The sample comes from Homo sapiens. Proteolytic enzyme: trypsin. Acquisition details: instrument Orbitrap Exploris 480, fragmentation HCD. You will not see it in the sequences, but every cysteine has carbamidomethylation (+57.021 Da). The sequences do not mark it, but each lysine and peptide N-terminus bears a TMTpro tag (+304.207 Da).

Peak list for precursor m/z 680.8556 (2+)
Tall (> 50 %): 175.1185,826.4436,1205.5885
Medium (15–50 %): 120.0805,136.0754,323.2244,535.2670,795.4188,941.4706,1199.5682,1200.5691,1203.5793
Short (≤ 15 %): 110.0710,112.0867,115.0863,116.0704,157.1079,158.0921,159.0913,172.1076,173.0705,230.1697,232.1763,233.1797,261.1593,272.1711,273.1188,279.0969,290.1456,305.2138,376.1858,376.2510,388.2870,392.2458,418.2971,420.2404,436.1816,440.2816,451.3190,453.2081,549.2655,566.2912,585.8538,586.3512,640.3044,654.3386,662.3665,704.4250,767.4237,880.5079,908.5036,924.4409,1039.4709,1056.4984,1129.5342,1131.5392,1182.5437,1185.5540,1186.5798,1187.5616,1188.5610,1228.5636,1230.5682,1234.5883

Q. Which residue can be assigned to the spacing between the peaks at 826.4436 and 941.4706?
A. Difference 115.0270, in line with aspartate (D) (residue mass 115.0269).

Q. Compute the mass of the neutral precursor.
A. M = (m/z − 1.00728) × 2 = 1359.697 Da.

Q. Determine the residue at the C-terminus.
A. Arginine, written R.

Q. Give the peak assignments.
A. 112.0867 (immonium R-NH3), 120.0805 (immonium F), 136.0754 (immonium Y), 157.1079 (y1-H2O), 158.0921 (y1-NH3), 175.1185 (y1), 261.1593 (FL internal), 273.1188 (y2-NH3), 279.0969 (YD internal), 290.1456 (y2), 305.2138 (whole tag), 376.1858 (DFL internal), 392.2458 (a1), 420.2404 (b1), 436.1816 (y3-NH3), 453.2081 (y3), 535.2670 (b2), 549.2655 (y4-NH3), 566.2912 (y4), 654.3386 (a3), 767.4237 (a4), 795.4188 (b4), 826.4436 (y6), 880.5079 (a5), 908.5036 (b5), 924.4409 (y7-NH3), 941.4706 (y7)

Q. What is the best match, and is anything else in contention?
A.
* DDFLIYDR (99%)

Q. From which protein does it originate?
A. Selenoprotein P (SELENOP, P49908), residues 132 to 139.

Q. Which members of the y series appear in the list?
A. y1, y2, y3, y4, y6 and y7.

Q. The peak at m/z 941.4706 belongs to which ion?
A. The peak at m/z 941.4706 comes from y7, that is, the last 7 residues (DFLIYDR), charge 1+.